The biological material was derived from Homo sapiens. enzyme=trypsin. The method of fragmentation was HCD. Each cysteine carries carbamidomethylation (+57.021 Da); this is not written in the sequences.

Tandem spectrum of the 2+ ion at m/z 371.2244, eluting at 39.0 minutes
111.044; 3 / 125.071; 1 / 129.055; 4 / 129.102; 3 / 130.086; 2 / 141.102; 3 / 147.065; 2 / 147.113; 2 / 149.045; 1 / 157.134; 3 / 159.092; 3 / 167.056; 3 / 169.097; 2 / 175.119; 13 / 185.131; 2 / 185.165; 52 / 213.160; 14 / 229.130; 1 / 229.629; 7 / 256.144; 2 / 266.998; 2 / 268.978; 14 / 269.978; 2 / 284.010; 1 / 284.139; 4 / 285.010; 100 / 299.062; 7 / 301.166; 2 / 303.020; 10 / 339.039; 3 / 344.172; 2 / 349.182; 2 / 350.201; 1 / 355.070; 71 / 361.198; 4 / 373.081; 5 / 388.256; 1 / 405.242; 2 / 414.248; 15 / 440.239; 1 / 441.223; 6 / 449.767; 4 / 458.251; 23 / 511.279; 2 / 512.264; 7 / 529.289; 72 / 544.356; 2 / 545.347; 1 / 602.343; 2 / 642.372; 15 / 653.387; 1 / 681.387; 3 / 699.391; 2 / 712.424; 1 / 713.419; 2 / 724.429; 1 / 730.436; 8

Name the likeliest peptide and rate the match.
VIAPWR
Chance of being right: 0.99
Other candidates: -

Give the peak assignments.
[(175.119, "y1"), (361.198, "y2"), (458.251, "y3"), (529.289, "y4"), (642.372, "y5"), (213.160, "b2"), (344.172, "y2-NH3"), (440.239, "y3-H2O"), (441.223, "y3-NH3"), (511.279, "y4-H2O"), (512.264, "y4-NH3"), (185.165, "a2"), (141.102, "internal AP-CO"), (169.097, "internal AP"), (256.144, "internal PW-CO"), (284.139, "internal PW"), (159.092, "immonium W")]

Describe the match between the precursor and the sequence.
The m/z should be 371.2239 in theory, so the error is +1.2 ppm.

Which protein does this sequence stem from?
Argininosuccinate synthase (ASS1, P00966), residues 141 to 146.

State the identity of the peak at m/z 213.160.
m/z 213.160 is assigned as b2, that is, the first 2 residues (VI), charge 1+.

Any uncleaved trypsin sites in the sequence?
No, none.